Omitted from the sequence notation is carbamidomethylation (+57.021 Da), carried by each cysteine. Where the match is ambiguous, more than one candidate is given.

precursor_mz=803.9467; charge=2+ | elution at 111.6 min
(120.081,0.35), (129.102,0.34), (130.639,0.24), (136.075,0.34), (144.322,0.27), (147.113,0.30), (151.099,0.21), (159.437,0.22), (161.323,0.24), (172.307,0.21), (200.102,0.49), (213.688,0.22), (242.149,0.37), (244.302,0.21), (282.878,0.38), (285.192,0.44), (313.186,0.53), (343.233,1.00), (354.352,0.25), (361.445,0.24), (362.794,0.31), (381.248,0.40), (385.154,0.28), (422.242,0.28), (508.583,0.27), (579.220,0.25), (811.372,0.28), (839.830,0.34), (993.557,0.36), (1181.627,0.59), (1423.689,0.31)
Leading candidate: AGALLGMSTSYIVPVK
Match confidence: 0.90
Mods: none
Calculated monoisotopic mass: 1605.8800 Da
Precursor mass error: -0.7 ppm
Intensity explained: 45%
Backbone bonds with an ion: 6 of 15
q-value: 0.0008
Species: Sparus aurata
Residues the ladder does not order: A1-A3, G6-M7, S8-V13, P14-V15
Matched peaks:
(120.081,0.35) ?, (129.102,0.34) y1-H2O, (130.639,0.24) ?, (136.075,0.34) imm(Y), (144.322,0.27) ?, (147.113,0.30) y1, (151.099,0.21) ?, (159.437,0.22) ?, (161.323,0.24) ?, (172.307,0.21) ?, (200.102,0.49) b3, (213.688,0.22) ?, (242.149,0.37) int GAL, (244.302,0.21) ?, (282.878,0.38) ?, (285.192,0.44) a4, (313.186,0.53) b4, (343.233,1.00) y3, (354.352,0.25) ?, (361.445,0.24) ?, (362.794,0.31) ?, (381.248,0.40) ?, (385.154,0.28) ?, (422.242,0.28) ?, (508.583,0.27) ?, (579.220,0.25) ?, (811.372,0.28) ?, (839.830,0.34) ?, (993.557,0.36) y9, (1181.627,0.59) y11, (1423.689,0.31) ?

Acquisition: Sample origin: Sparus aurata. Recorded for this sample: material: skin mucus; treatment: hypoxia. enzyme=trypsin. Data acquired on Q Exactive.